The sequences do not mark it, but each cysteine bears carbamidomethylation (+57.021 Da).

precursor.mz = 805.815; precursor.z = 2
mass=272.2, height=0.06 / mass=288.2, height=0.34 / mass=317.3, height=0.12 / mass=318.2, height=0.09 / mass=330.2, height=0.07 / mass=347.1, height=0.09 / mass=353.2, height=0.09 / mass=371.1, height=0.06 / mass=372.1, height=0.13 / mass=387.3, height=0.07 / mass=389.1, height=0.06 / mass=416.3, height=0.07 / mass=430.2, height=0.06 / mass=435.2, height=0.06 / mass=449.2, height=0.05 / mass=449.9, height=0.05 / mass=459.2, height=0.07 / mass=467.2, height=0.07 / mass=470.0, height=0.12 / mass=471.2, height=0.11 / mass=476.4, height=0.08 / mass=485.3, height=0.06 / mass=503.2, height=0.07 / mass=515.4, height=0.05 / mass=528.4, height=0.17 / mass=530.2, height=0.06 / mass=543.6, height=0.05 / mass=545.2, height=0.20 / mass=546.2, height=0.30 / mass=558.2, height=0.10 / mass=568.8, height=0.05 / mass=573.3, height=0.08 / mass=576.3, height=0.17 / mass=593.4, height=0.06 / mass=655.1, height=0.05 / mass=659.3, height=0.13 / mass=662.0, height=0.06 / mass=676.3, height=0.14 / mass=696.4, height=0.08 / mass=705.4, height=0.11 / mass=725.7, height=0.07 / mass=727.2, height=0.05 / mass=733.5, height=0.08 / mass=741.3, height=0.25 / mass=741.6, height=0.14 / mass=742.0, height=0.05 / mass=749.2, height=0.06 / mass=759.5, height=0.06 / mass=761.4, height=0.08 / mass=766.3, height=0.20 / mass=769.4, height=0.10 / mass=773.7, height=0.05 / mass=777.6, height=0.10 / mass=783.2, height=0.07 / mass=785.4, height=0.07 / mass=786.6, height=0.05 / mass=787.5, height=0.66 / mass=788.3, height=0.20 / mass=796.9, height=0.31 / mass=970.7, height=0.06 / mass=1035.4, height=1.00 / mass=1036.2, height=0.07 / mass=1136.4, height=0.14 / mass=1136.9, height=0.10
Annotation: 766.3 (y6), 470.0 (y8++), 1035.4 (y9), 1136.4 (y10), 568.8 (y10++), 347.1 (b3), 576.3 (b6), 430.2 (y3-H2O), 749.2 (y6-NH3), 558.2 (b6-H2O), 796.9 (parent-H2O++), 1036.2 (y9 13C)
Best candidate: CADGATPGDGTCSWR - very likely
Mods: only the fixed ones
Elemental formula: C63H95N21O25S2
Backbone bonds with an ion: 5 of 14
Taxon: Prymnesium parvum

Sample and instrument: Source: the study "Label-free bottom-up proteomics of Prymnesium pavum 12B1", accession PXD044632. In terms of species, the sample is from Prymnesium parvum. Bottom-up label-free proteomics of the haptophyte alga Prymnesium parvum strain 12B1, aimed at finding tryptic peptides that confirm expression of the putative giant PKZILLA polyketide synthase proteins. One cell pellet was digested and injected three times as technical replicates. Recorded for this sample: strain: 12B1; material: lyophilized cell pellet; extract: tryptic peptides (urea/SDS lysate). The digestion used trypsin. Precursors were fragmented using CID; instrument: Orbitrap Fusion. MS2 resolution: low (0.5 m/z tolerance).